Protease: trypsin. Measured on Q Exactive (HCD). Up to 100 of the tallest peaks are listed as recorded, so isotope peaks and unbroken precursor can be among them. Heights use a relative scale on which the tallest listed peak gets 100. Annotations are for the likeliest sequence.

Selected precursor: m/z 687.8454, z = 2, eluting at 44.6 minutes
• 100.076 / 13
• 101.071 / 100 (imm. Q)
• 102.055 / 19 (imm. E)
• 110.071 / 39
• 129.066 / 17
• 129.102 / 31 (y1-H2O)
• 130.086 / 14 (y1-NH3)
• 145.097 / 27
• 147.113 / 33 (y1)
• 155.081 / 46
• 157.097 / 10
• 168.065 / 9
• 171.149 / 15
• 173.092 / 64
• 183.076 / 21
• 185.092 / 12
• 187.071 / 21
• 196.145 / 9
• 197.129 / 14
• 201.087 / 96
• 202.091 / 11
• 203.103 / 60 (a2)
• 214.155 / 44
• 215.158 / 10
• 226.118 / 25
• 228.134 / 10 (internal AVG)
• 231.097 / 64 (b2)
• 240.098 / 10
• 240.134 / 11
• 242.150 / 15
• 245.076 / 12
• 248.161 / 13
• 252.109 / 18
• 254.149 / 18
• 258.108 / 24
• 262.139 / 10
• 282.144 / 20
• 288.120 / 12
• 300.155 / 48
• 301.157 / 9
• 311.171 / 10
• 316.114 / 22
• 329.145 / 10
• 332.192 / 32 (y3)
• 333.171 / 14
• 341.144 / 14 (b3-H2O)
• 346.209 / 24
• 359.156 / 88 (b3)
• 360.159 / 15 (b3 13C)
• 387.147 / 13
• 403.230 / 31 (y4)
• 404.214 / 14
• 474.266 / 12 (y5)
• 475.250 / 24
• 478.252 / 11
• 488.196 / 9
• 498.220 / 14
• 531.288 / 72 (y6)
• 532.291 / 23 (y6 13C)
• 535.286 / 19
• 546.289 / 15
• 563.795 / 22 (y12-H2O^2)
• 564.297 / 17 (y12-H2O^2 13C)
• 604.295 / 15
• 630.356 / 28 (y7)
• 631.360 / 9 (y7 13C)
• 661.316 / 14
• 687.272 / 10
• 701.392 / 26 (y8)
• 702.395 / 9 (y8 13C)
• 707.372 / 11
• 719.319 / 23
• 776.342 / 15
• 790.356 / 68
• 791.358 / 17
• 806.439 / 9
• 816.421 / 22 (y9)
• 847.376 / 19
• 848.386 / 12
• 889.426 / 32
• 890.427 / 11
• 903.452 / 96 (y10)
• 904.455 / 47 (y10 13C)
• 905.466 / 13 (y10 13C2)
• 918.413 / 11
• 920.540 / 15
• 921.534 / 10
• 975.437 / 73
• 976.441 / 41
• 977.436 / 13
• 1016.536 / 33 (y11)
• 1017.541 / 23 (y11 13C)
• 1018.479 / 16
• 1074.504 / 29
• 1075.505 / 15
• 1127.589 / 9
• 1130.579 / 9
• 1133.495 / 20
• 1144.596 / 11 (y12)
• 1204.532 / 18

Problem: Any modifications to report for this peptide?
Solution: None.

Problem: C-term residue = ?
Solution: Lysine (K)

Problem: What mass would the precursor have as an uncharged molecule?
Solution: Taking the proton mass 1.00728 off the m/z and then multiplying by 2 gives 1373.676 Da.

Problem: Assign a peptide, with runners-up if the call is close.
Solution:
1. TEQISDAVGAAGQK 0.99

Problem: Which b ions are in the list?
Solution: b2 and b3.